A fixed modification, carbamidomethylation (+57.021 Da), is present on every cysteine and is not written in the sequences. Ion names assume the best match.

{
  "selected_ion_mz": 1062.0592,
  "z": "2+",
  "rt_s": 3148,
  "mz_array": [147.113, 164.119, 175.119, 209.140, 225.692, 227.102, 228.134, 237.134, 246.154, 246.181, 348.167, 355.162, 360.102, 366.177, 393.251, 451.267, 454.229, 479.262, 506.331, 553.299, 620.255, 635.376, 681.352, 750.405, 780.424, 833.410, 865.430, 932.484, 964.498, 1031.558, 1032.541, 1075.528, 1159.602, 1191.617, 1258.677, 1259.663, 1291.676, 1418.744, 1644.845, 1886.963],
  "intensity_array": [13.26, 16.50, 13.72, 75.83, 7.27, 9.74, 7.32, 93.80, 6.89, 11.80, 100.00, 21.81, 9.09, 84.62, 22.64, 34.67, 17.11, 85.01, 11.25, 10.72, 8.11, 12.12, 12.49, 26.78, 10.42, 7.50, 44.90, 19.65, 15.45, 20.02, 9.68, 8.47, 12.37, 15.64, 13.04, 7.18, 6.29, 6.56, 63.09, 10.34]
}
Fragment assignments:
y1 +K: 147.113
y2 +V: 246.181
y3 +F: 393.251
y4 +I: 506.331
y5 +E: 635.376
y6 +D: 750.405
y7 +N(+0.98): 865.430
y8 +V: 964.498
y10 +VQ: 1191.617
y12 +QV: 1418.744
y14 +PE: 1644.845
y16 +EI: 1886.963
b2 +HV: 237.134
b3 +E: 366.177
b4 +I: 479.262
b7 +PEQ: 833.410
b8 +V: 932.484
b9 +V: 1031.558
b10 +Q: 1159.602
b11 +V: 1258.677
y9-NH3: 1075.528
b3-H2O: 348.167
a2: 209.140
a4: 451.267
int. PE: 227.102
int. QV: 228.134
int. PEQ: 355.162
int. N(+0.98)DE: 360.102
int. PEQV: 454.229
int. PEQVV: 553.299
int. PEQVVQ: 681.352
Proposed sequence: HVEIPEQVVQVN(+0.98)DEIFVK (firm)
Mods: deamidation on N12
Formula: C96H151N23O31
Monoisotopic mass: 2122.0946 Da
Mass error: +4.3 ppm
Share of listed intensity explained: 91%
Protein match: 30S ribosomal protein S1 (rpsA, A0ABY6I3I2)
Location: 333-350
Precursor neutral mass: 2122.104 Da
Residues the ladder does not order: H1-V2, P5-E6

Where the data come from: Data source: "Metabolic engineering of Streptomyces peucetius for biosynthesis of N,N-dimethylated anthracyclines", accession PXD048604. Organism: Streptomyces peucetius subsp. caesius. Digestion was done with trypsin. Acquisition details: instrument Q Exactive HF, fragmentation HCD.